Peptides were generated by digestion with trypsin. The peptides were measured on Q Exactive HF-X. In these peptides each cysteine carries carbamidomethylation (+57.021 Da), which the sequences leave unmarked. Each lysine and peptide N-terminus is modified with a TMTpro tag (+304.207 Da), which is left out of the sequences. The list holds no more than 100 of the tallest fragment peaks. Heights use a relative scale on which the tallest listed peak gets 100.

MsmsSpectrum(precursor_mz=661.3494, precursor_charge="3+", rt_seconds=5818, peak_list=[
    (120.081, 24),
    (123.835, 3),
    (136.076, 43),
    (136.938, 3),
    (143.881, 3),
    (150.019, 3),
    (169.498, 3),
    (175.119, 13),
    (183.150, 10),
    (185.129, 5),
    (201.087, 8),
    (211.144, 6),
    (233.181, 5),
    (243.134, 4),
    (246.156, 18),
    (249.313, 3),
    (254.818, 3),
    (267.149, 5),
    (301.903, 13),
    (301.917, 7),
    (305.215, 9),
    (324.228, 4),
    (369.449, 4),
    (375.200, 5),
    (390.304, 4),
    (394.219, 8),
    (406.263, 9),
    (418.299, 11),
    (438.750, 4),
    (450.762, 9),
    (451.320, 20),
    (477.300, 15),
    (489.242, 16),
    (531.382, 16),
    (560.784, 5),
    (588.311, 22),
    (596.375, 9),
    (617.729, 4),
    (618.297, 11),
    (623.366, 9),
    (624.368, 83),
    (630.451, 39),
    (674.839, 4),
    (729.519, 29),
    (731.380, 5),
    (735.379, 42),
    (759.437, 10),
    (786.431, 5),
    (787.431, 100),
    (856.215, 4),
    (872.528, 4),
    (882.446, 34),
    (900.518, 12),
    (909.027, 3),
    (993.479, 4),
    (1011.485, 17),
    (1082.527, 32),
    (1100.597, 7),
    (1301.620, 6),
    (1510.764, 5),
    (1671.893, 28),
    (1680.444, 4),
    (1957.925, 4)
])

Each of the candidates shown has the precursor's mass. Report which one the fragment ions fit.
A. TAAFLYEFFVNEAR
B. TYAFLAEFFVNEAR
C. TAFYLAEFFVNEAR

Answer: C

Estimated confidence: 0.99
Assigned peaks: b4+ at 787.43, b3+ at 624.37, Y immonium at 136.08, y6+ at 735.38, y7+ at 882.45, y9+ at 1082.53, F immonium at 120.08, y5+ at 588.31, y2+ at 246.16, y8+ at 1011.49, y4+ at 489.24, b2+ at 477.30, y1+ at 175.12, b5+ at 900.52, a4+ at 759.44, a3+ at 596.38, b1+ at 406.26, whole tag at 305.22, int(AE) at 201.09, b7+ at 1100.60, int(LA) at 185.13, y3+ at 375.20, y8-H2O+ at 993.48